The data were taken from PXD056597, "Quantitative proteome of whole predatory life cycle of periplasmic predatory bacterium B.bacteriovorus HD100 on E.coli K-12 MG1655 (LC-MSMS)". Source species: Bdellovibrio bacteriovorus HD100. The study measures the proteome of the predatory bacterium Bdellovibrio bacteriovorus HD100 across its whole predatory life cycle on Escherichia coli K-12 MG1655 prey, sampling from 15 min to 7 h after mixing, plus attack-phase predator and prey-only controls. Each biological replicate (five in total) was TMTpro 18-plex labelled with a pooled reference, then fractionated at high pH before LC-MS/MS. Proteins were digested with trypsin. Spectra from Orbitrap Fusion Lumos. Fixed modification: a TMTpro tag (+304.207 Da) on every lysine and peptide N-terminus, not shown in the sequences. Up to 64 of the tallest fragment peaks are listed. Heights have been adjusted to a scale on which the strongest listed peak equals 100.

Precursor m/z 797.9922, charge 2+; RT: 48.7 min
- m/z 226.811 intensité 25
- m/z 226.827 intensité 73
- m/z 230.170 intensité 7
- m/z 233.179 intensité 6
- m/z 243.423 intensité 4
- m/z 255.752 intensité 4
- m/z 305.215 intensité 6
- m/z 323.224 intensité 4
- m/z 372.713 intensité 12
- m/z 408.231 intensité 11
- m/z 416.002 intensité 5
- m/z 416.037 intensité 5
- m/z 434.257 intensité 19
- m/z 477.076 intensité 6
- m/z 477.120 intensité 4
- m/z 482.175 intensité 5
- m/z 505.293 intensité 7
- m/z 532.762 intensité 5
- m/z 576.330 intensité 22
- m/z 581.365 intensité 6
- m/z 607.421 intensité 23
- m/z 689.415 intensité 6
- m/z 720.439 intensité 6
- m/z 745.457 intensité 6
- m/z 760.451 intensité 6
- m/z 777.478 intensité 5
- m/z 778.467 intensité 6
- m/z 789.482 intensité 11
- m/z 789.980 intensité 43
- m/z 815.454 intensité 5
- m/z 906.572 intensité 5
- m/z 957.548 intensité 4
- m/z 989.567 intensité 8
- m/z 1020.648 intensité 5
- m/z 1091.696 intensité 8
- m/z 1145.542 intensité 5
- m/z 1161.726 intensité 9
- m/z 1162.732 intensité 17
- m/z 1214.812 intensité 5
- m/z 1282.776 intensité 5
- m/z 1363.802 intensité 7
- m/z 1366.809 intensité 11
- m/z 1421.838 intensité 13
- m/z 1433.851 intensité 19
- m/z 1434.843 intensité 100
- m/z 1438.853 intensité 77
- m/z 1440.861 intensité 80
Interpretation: EAALAVEKR - firm, 99%
PTMs: only the fixed ones; Formula: C58[13C]14H125N15[15N]4O20; Cleavages seen: 6 of 8; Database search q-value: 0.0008
Peaks accounted for:
* 607.421 = y2
* 576.330 = b3
* 434.257 = b1
* 789.482 = precursor-NH3 2+
* 1161.726 = y8
* 505.293 = b2
* 760.451 = b5
* 305.215 = whole tag
* 689.415 = b4
* 581.365 = y8 2+
* 906.572 = y5